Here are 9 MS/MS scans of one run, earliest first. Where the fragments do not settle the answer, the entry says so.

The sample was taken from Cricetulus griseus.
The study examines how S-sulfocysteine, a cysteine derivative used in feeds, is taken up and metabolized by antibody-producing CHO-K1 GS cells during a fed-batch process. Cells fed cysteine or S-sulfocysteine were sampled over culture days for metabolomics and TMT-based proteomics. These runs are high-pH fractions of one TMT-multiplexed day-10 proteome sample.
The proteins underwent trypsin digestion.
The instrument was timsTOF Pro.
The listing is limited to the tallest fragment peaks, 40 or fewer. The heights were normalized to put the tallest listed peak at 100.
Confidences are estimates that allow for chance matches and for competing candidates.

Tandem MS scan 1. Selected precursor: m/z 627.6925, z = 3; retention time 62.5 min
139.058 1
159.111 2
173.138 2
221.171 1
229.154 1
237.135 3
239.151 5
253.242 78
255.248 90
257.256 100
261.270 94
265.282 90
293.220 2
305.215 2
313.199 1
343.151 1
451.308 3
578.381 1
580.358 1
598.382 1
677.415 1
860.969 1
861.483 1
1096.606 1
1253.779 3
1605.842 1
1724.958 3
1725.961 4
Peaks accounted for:
ion	m/z
cleaved tag	305.215
y2	598.382
Candidate: (+304.21)-K(+304.21)GGGSGAC(+57.02)FK(+304.21), 60%

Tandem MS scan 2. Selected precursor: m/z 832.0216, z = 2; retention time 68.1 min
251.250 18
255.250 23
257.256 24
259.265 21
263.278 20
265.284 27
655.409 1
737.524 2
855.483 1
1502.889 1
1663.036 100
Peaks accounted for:
ion	m/z
y3	655.409
b1	737.524
y5	855.483
parent	1663.036
Candidate: (+304.21)-K(+304.21)AAEGFK(+304.21), 90%
Elemental formula: C58[13C]21H130N12[15N]6O19 | Monoisotopic mass: 1662.0286 Da | Residues whose order the peaks leave open: A3-E4, G5-K7

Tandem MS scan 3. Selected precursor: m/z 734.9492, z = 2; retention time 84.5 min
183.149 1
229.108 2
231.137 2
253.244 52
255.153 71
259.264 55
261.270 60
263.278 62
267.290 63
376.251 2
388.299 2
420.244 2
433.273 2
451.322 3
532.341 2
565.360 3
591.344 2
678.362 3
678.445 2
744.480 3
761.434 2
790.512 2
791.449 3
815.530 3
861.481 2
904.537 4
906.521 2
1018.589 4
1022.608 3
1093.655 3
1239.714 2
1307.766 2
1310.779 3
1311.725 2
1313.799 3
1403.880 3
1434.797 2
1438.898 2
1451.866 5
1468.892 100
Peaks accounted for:
ion	m/z
b1	376.251
y1	451.322
y2	565.360
b4	591.344
b5	678.362
y3	678.445
b6	791.449
b7	904.537
b8	1018.589
y7	1022.608
y8	1093.655
parent	1468.892
Candidate: (+304.21)-AAGSSLLNK(+304.21), 85%
Elemental formula: C52[13C]14H115N13[15N]4O19 | Monoisotopic mass: 1467.8906 Da | Residues whose order the peaks leave open: G3-S4

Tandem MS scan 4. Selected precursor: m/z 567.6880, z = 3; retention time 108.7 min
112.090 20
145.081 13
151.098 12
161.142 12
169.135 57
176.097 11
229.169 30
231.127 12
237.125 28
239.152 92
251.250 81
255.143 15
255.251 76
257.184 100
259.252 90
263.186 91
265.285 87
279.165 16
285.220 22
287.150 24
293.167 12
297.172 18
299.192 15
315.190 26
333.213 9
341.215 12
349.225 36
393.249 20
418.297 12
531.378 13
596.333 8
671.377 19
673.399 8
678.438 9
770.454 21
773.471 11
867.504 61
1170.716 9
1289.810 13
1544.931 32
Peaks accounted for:
ion	m/z
y2-17	255.143
b1	418.297
b2	531.378
y6	671.377
b3	678.438
y7	770.454
y8	867.504
b8-18	1170.716
Candidate: (+304.21)-ILFRPVASQLPR, 90%
Elemental formula: C73[13C]7H134N20[15N]2O18 | Monoisotopic mass: 1700.0422 Da | Residues whose order the peaks leave open: A7-R12

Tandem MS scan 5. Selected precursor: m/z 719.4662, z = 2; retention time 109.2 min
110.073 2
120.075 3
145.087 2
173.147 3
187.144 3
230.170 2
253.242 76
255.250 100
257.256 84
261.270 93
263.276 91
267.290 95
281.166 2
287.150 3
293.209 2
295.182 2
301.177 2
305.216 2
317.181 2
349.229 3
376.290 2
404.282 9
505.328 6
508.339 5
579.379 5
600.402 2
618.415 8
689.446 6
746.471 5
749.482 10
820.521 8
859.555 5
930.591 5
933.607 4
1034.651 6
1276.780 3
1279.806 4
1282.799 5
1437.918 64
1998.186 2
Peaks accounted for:
ion	m/z
cleaved tag	305.216
a1	376.290
b1	404.282
b2	505.328
y2	508.339
y3	579.379
b3-18	600.402
b3	618.415
b4	689.446
b5	746.471
y5	749.482
y6	820.521
b6	859.555
b7	930.591
y7	933.607
y8	1034.651
parent	1437.918
Candidate: (+304.21)-VTIAGLAGK(+304.21), 90%
Elemental formula: C53[13C]14H118N12[15N]4O17 | Monoisotopic mass: 1436.9212 Da | Residues whose order the peaks leave open: G8-K9

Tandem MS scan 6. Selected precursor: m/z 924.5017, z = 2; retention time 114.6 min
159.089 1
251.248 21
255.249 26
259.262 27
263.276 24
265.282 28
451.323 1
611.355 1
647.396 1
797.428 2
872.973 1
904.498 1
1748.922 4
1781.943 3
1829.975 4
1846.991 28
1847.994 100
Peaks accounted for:
ion	m/z
Imm-W	159.089
y1	451.323
y2	611.355
b3	647.396
y3	797.428
b5	904.498
parent	1847.994
Candidate: (+304.21)-TLQQEFWC(+57.02)K(+304.21), 90%
Elemental formula: C72[13C]14H132N16[15N]4O22S | Monoisotopic mass: 1846.9897 Da | Residues whose order the peaks leave open: T1-Q3, Q4-E5

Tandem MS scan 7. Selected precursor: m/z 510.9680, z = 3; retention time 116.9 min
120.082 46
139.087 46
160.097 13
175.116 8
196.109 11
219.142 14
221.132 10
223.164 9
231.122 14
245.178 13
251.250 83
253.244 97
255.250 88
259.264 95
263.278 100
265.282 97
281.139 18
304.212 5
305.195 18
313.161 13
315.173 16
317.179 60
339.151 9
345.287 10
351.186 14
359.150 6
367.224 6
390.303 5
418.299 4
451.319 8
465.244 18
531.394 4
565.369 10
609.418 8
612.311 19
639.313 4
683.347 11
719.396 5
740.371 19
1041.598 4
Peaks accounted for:
ion	m/z
Imm-F	120.082
y1	451.319
b1	465.244
b2	612.311
b3	683.347
b4	740.371
Candidate: (+304.21)-C(+57.02)FAGLLNK(+304.21), 90%
Elemental formula: C57[13C]14H117N13[15N]4O17S | Monoisotopic mass: 1529.8885 Da | Residues whose order the peaks leave open: L5-N7

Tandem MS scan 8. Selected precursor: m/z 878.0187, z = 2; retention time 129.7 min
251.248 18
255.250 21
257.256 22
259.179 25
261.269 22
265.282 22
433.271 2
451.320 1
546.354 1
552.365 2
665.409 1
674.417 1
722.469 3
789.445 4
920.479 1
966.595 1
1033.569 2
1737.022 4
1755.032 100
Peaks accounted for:
ion	m/z
b1	433.271
y1	451.320
b2	546.354
y2	552.365
b3	674.417
y4	722.469
b4	789.445
b5	920.479
y6	966.595
b6	1033.569
parent	1755.032
Candidate: (+304.21)-QIQDMLGLTK(+304.21), 90%
Elemental formula: C65[13C]14H137N15[15N]4O22S | Monoisotopic mass: 1754.0257 Da | Residues whose order the peaks leave open: G7-L8

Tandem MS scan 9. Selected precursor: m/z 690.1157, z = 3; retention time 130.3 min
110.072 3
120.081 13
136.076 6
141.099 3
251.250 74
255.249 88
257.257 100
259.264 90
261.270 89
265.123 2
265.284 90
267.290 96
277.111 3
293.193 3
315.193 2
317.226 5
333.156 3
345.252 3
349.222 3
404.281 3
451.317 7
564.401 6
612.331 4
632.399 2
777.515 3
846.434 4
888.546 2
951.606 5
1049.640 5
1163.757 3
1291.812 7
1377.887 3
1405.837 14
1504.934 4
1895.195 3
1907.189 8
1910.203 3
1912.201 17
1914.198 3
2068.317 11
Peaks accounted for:
ion	m/z
b1	404.281
y1	451.317
y2	564.401
y4	777.515
y5-17	888.546
b3	951.606
b5	1163.757
b6	1291.812
b8	1504.934
parent	2068.317
Candidate: (+304.21)-VK(+304.21)DVLQNVLK(+304.21), 90%
Elemental formula: C76[13C]21H169N17[15N]6O24 | Monoisotopic mass: 2067.3237 Da | Residues whose order the peaks leave open: K2-D3, V4-L5, N7-V8